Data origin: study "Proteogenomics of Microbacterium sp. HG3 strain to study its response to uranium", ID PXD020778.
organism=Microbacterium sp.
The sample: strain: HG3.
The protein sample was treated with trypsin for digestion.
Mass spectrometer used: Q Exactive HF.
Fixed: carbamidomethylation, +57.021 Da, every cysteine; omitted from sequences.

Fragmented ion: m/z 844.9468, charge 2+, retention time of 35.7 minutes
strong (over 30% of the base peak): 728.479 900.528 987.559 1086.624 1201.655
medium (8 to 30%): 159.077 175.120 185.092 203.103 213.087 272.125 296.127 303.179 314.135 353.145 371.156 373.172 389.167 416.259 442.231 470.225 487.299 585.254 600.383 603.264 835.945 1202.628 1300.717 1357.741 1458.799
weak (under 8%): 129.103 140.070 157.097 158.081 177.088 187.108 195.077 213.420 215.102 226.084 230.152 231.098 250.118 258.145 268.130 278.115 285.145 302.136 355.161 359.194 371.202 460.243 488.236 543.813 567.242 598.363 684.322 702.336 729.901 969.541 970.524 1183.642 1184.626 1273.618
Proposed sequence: ETTGVDVSGDKIALQR (confidence 99%)
Elemental formula: C70H121N21O27
Calculated monoisotopic mass: 1687.8741 Da
Precursor error: +2.9 ppm
Share of listed intensity explained: 85%
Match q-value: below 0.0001
Stretches of unproven order: E1-T2, G9-D10
Assigned peaks: y9 = 987.56, y11 = 1201.66, y10 = 1086.62, y8 = 900.53, y6 = 728.48, b4-H2O = 371.16, y4 = 487.30, y1 = 175.12, TGVD internal = 373.17, y13 = 1357.74, y5 = 600.38, b5-H2O = 470.23, b3-H2O = 314.14, b4 = 389.17, b2-H2O = 213.09, y12 = 1300.72, b6-H2O = 585.25, y3 = 416.26, a2 = 203.10, y2 = 303.18, y14 = 1458.80, b6 = 603.26, precursor-H2O++ = 835.95, TG internal = 159.08, GVD internal = 272.13, y11-NH3 = 1184.63, a5 = 460.24, b5 = 488.24, b2 = 231.10, GV-CO internal = 129.10, b7-H2O = 684.32, TGV internal = 258.15, y14++ = 729.90, y9-NH3 = 970.52, y11-H2O = 1183.64, DVS internal = 302.14, VS internal = 187.11, VD internal = 215.10, y10++ = 543.81, TTGV internal = 359.19, b7 = 702.34, b13 = 1273.62, y9-H2O = 969.54, GV internal = 157.10